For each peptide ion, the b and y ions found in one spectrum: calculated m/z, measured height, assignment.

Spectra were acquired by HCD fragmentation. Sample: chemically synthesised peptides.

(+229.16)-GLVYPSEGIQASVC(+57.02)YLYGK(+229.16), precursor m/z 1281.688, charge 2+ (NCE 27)
287.192 3 b1
376.276 7 y1
400.276 15 b2
433.297 27 y2
499.344 50 b3
596.361 18 y3
662.407 100 b4
709.445 10 y4
846.492 5 b6
872.508 6 y5
950.987 13 y15++
975.535 16 b7
1032.539 25 y6
1131.607 5 y7
1145.640 13 b9
1218.639 13 y8
1273.699 19 b10
1289.676 7 y9
1344.736 8 b11
1417.735 9 y10
1431.768 3 b12
1530.819 4 y11
1587.840 8 y12
1690.867 2 b14
1900.968 10 y15
1967.015 2 b16

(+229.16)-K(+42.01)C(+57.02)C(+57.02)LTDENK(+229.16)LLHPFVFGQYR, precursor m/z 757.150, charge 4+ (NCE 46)
175.119 65 y1
200.642 7 b1++
280.657 12 b2++
338.182 11 y2
360.672 6 b3++
400.276 100 b1
458.737 5 y7++
466.241 8 y3
467.738 15 b5++
523.262 47 y4
560.306 63 b2
670.331 94 y5
720.337 76 b3
769.399 94 y6
825.423 68 b9++
833.421 25 b4
881.965 31 b10++
916.468 63 y7
924.528 7 y13++
934.469 14 b5
1013.520 76 y8
1049.496 44 b6
1150.579 10 y9
1178.538 9 b7
1292.581 16 b8

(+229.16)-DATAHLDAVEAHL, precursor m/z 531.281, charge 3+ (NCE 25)
132.102 3 y1
269.161 23 y2
340.198 17 y3
345.197 3 b1
363.193 100 b5++
419.735 38 b6++
469.241 3 y4
477.248 47 b7++
502.762 12 y9++
512.767 39 b8++
517.282 5 b3
562.301 21 b9++
568.309 5 y5
588.319 50 b4
626.822 63 b10++
639.346 11 y6
662.341 61 b11++
725.378 9 b5
754.373 38 y7
867.457 24 y8

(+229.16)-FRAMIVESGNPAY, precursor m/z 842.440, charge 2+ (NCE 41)
182.081 44 y1
253.118 45 y2
350.171 71 y3
377.239 37 b1
474.289 37 b6++
533.340 26 b2
538.810 100 b7++
582.326 50 b8++
604.377 9 b3
610.837 63 b9++
667.858 88 b10++
716.384 5 b11++
735.417 23 b4
848.501 32 b5
947.570 15 b6
1076.612 32 b7
1163.644 6 b8
1220.666 21 b9
1334.709 45 b10

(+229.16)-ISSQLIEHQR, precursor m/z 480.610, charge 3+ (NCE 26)
175.119 20 y1
220.622 18 y3++
285.143 7 y4++
303.178 16 y2
341.685 25 y5++
343.254 4 b1
398.227 13 y6++
430.286 9 b2
440.236 45 y3
462.257 7 y7++
517.318 16 b3
549.289 3 y9++
569.279 100 y4
633.356 5 b9++
645.377 99 b4
682.363 71 y5
758.461 70 b5
795.447 25 y6
871.545 9 b6
1000.588 6 b7

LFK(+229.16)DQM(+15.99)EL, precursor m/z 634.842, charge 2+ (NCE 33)
132.102 6 y1
261.160 15 b2
367.226 13 b4++
408.180 42 y3
431.255 18 b5++
504.773 28 b6++
569.294 47 b7++
618.418 65 b3
733.445 100 b4
861.503 85 b5
1008.539 44 b6
1155.592 6 y7

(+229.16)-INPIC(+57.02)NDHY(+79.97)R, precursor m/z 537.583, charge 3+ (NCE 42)
175.119 6 y1
278.107 3 y3++
343.254 15 b1
418.149 7 y2
457.297 100 b2
554.350 4 b3
555.208 15 y3
667.434 2 b4
670.234 2 y4
784.277 2 y5
944.308 3 y6

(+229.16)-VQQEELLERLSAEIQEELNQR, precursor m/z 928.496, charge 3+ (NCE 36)
175.119 71 y1
303.178 17 y2
329.239 86 b1
417.220 16 y3
457.297 40 b2
458.728 1 y7++
530.305 63 y4
585.356 24 b3
659.347 52 y5
677.880 44 b9++
714.398 40 b4
734.422 9 b10++
777.938 17 b11++
788.390 24 y6
793.418 62 y13++
813.457 18 b12++
843.441 83 b5
857.940 8 y14++
877.978 100 b13++
914.482 18 y15++
916.448 38 y7
934.520 39 b14++
956.525 69 b6
971.024 48 y16++
998.549 39 b15++
1029.532 53 y8
1035.545 32 y17++
1063.071 53 b16++
1069.609 32 b7
1100.066 15 y18++
1127.592 75 b17++
1158.575 26 y9
1164.095 21 y19++
1184.134 17 b18++
1198.652 30 b8
1228.125 53 y20++
1229.612 31 y10
1241.155 22 b19++
1305.185 34 b20++
1316.644 45 y11
1354.753 1 b9
1429.728 28 y12
1754.949 2 b13
1868.033 1 b14

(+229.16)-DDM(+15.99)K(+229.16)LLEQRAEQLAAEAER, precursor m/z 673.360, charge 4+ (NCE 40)
175.119 100 y1
304.162 5 y2
345.197 31 b1
375.199 36 y3
460.224 48 b2
482.762 5 b4++
504.241 10 y4
539.304 7 b5++
575.278 19 y5
595.846 7 b6++
622.323 3 y11++
644.680 3 b12+++
646.315 31 y6
660.368 9 b7++
682.375 3 b13+++
686.352 48 y12++
695.394 12 y16+++
706.054 7 b14+++
724.397 2 b8++
744.405 3 y17+++
759.400 16 y7
772.747 3 b16+++
807.416 5 y14++
839.440 3 b18+++
863.958 7 y15++
887.458 16 y8
1016.501 7 y9
1087.538 12 y10
1158.617 7 b16++

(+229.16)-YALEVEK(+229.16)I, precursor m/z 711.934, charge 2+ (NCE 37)
393.234 85 b1
464.271 81 b2
489.360 55 y2
577.355 52 b3
618.402 50 y3
646.387 34 b7++
706.397 100 b4
717.471 47 y4
805.466 42 b5
846.513 43 y5
934.508 41 b6
959.597 31 y6
1030.635 44 y7

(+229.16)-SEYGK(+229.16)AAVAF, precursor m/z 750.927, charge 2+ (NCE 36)
166.086 4 y1
237.123 3 y2
317.202 12 b1
446.245 22 b2
512.297 16 b5++
547.816 42 b6++
583.335 100 b7++
609.308 9 b3
632.869 60 b8++
666.330 7 b4
668.387 29 b9++
835.524 3 y6
892.545 9 y7
1023.588 3 b5
1055.609 8 y8
1094.625 2 b6
1165.662 2 b7
1184.651 3 y9